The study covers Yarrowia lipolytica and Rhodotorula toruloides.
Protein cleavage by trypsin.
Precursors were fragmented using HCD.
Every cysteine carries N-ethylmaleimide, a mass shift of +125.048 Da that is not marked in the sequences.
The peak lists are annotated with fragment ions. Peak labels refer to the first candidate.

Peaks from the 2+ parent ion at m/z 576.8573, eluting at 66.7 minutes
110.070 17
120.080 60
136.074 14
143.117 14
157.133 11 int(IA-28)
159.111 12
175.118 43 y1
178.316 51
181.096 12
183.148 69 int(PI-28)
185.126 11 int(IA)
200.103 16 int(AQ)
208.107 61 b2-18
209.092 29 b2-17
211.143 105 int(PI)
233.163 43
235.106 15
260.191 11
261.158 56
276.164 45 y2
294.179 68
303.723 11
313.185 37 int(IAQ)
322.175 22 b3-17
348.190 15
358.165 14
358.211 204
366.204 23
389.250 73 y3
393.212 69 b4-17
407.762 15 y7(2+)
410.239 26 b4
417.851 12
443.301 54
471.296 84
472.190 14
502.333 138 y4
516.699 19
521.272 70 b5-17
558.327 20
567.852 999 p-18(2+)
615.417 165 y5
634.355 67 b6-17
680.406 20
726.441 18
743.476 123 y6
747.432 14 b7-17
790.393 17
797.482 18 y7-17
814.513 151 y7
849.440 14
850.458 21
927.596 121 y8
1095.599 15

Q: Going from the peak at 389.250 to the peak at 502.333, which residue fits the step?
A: Delta = 113.083; match: leucine or isoleucine (L/I) (residue mass 113.084).

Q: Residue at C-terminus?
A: R = arginine.

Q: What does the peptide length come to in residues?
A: Peptide length = 10 residues.

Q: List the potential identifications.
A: QPIAQILLTR (99%)